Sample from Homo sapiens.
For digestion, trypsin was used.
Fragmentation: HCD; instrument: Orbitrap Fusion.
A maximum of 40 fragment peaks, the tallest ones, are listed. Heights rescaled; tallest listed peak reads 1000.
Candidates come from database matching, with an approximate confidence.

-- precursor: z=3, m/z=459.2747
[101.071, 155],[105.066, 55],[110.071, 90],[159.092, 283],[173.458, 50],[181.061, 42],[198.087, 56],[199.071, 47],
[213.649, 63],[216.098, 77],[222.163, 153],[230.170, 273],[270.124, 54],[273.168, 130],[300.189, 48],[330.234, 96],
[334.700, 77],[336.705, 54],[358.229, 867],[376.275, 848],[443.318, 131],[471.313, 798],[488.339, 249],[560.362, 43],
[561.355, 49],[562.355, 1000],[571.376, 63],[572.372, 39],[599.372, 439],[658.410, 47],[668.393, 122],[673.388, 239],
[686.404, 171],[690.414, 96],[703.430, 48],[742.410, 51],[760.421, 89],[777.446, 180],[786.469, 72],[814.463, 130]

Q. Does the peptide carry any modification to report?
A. Yes, modified as follows: a TMT 6/10/11-plex tag on the N-terminus and a TMT 6/10/11-plex tag on K7.

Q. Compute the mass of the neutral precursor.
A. Mass (neutral) 1374.802 Da, computed as (m/z − 1.00728) × 3.

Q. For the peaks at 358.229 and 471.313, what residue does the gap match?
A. Gap of 113.084 observed, consistent with residue mass 113.084 for leucine or isoleucine (L/I).

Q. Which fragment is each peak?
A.
y1: 376.275
y2: 562.355
y3: 690.414
y4: 777.446
b1: 358.229
b2: 471.313
b3: 599.372
b4: 686.404
b5: 814.463
y2-17^2+: 273.168
y3-17: 673.388
y4-17: 760.421
b4-18: 668.393
a1: 330.234
a2: 443.318
a3: 571.376
a4: 658.410
a5: 786.469
internal QS-18: 198.087
internal QS: 216.098
immonium Q: 101.071
immonium W: 159.092
whole tag: 230.170

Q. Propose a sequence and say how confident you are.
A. {"(tmt)-QIQSQWK(tmt)": 0.99}

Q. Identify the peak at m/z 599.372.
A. The identity of the m/z 599.372 peak is b3: the first 3 residues (QIQ), charge 1+.

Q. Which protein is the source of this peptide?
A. Glutamate carboxypeptidase 2 (FOLH1, Q04609), residues 95 to 101.